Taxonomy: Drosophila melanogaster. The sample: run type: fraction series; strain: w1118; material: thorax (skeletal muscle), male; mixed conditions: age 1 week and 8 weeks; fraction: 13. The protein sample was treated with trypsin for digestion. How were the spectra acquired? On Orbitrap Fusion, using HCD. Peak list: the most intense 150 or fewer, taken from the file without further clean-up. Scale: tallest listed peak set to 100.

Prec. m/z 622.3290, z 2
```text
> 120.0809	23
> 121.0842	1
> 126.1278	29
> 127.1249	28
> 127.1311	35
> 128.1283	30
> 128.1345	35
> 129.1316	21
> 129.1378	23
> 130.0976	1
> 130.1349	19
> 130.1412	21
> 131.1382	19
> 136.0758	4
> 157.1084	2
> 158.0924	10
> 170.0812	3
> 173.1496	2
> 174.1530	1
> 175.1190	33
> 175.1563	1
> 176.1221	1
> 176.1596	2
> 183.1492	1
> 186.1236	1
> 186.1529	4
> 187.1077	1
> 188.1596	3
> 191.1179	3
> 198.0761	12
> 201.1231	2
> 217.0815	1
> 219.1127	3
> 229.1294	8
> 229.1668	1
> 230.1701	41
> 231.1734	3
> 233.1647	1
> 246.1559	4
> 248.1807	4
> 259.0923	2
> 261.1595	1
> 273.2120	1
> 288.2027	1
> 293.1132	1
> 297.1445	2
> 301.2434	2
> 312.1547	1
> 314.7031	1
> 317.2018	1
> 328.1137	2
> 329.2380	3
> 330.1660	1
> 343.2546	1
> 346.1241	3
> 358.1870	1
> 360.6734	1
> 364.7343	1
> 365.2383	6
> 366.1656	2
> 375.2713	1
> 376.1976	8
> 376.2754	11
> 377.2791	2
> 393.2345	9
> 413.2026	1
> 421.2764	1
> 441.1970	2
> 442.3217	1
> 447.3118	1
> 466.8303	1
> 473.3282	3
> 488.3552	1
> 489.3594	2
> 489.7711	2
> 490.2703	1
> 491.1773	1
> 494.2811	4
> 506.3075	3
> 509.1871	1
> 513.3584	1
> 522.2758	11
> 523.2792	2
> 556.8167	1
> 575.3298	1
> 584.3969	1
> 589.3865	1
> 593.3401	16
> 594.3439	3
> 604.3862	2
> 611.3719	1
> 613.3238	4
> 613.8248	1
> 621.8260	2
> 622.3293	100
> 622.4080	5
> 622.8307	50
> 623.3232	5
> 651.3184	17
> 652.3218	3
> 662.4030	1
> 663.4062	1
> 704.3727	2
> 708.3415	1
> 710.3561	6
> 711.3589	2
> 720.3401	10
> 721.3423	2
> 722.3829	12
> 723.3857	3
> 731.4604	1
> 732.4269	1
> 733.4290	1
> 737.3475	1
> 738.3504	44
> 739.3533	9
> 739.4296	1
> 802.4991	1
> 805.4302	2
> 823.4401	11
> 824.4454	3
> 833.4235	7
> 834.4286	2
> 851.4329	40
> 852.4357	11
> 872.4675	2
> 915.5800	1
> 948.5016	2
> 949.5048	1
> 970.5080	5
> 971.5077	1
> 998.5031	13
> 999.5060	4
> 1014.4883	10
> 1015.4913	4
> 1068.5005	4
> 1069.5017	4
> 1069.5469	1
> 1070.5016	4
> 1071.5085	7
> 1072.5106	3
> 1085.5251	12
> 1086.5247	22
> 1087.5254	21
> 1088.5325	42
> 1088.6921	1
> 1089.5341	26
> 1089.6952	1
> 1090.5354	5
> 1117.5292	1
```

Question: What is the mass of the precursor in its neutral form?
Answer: Multiplying (m/z − 1.00728) by 2 gives a neutral mass of 1242.643 Da.

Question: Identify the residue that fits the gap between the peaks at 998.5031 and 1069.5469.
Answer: Difference 71.0438, in line with alanine (A) (residue mass 71.0371).

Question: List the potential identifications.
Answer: [TMT6plex]-YEESLFAR (very strong, 99%)

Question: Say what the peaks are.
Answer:
y1+ +R: 175.1190
y2+ +A: 246.1559
y4+ +LF: 506.3075
y5+ +S: 593.3401
y6+ +E: 722.3829
b1+ +[TMT6plex]-Y: 393.2345
b2+ +E: 522.2758
b3+ +E: 651.3184
b4+ +S: 738.3504
b5+ +L: 851.4329
b6+ +F: 998.5031
b7+ +A: 1069.5469
y1-H2O+: 157.1084
y1-NH3+: 158.0924
y2-NH3+: 229.1294
y3-NH3+: 376.1976
y5-H2O+: 575.3298
y6-H2O+: 704.3727
b4-H2O+: 720.3401
b5-H2O+: 833.4235
a1+: 365.2383
a2+: 494.2811
a4+: 710.3561
a5+: 823.4401
a6+: 970.5080
parent-H2O++: 613.3238
parent++: 622.3293
internal FA-CO: 191.1179
internal SL: 201.1231
internal ES: 217.0815
internal FA: 219.1127
internal LF-CO: 233.1647
internal EE: 259.0923
internal LF: 261.1595
internal ESL-H2O: 312.1547
internal EES-H2O: 328.1137
internal ESL: 330.1660
internal EES: 346.1241
immonium F: 120.0809
immonium Y: 136.0758
cleaved tag: 230.1701
reporter ion: 126.1278
reporter ion: 127.1249
reporter ion: 127.1311
reporter ion: 128.1283
reporter ion: 128.1345
reporter ion: 129.1316
reporter ion: 129.1378
reporter ion: 130.1349
reporter ion: 130.1412
reporter ion: 131.1382
immonium F iso1: 121.0842
y1+ iso1: 176.1221
cleaved tag iso1: 231.1734
b2+ iso1: 523.2792
y5+ iso1: 594.3439
parent-H2O++ iso1: 613.8248
parent++ iso1: 622.8307
b3+ iso1: 652.3218
a4+ iso1: 711.3589
b4-H2O+ iso1: 721.3423
y6+ iso1: 723.3857
b4+ iso1: 739.3533
a5+ iso1: 824.4454
b5-H2O+ iso1: 834.4286
b5+ iso1: 852.4357
a6+ iso1: 971.5077
b6+ iso1: 999.5060

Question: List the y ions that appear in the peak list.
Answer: y1, y2, y4, y5 and y6.

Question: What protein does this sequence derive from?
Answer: IP08170p (AAF46801, Q4V4U2), residues 248 to 255.

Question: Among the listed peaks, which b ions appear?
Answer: b1, b2, b3, b4, b5, b6 and b7.

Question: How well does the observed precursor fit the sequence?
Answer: The calculated m/z equals 622.3296; accordingly, the error equals -1.0 ppm.